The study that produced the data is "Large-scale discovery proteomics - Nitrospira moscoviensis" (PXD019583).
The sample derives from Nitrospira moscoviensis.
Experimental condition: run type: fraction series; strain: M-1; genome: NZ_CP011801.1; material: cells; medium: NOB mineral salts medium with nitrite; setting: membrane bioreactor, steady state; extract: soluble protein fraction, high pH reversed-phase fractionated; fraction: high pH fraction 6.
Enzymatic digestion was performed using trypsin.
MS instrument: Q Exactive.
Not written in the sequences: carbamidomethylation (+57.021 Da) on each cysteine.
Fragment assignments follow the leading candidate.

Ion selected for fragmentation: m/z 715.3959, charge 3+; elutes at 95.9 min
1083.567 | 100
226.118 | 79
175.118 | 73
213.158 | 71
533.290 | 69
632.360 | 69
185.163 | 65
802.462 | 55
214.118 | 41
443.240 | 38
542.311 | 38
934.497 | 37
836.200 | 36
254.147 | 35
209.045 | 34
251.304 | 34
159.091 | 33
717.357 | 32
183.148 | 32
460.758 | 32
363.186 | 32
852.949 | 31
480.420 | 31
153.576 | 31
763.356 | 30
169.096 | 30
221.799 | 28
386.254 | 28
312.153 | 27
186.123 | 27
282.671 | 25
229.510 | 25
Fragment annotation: [(185.163, "a2+"), (213.158, "b2+"), (363.186, "y3+"), (443.240, "b4+"), (533.290, "y5+"), (542.311, "b5+"), (632.360, "y6+"), (802.462, "b7+")]
Best hit: LVTEVIFTDPQVAVVGLSEK
Reliability: very likely
Runners-up: n/a
PTMs: none
Molecular formula: C98H162N22O31
Share of listed intensity explained: 32%
Source protein: Dihydrolipoyl dehydrogenase (lpd, A0A0K2GJQ9)
Protein's organism: Nitrospira moscoviensis
Observed mass: 2143.166 Da